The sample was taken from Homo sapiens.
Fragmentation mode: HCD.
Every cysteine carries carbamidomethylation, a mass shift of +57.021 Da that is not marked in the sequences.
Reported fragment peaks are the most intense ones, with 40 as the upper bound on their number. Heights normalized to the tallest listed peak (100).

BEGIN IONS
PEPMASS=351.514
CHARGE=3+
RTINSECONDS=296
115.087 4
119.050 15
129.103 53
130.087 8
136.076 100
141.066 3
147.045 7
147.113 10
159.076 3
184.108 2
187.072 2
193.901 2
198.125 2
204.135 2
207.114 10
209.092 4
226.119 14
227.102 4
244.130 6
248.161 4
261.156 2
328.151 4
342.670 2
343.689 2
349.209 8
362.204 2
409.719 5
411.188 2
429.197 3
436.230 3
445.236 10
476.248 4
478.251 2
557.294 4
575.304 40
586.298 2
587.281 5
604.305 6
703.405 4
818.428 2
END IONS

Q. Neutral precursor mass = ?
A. 1051.520 Da, the result of (m/z minus 1.00728) times 3.

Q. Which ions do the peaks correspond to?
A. 129.10 -> y1-H2O | 130.09 -> y1-NH3 | 136.08 -> imm. Y | 147.11 -> y1 | 159.08 -> AD-CO internal | 187.07 -> AD internal | 207.11 -> a2 | 209.09 -> PE-H2O internal | 227.10 -> PE internal | 244.13 -> DK internal | 248.16 -> y2 | 328.15 -> PET internal | 343.69 -> y6-NH3^2+ | 349.21 -> y3 | 409.72 -> y7^2+ | 429.20 -> PETT internal | 436.23 -> y8-H2O^2+ | 445.24 -> y8^2+ | 478.25 -> y4 | 557.29 -> y5-H2O | 575.30 -> y5 | 703.41 -> y6 | 818.43 -> y7

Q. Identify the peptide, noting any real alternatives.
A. YADKPETTK [confident]

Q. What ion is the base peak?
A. The peak at m/z 136.076 is assigned to imm. Y, which represents the immonium ion of tyrosine.

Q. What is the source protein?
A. Alpha-1-acid glycoprotein 2 (ORM2, P19652), residues 145 to 153 (not unique: other genes encoding it, 1).

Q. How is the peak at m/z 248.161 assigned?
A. mz=248.161; ion=y2; description=the last 2 residues (TK), charge 1+

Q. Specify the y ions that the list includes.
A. y1, y2, y3, y4, y5, y6, y7 and y8.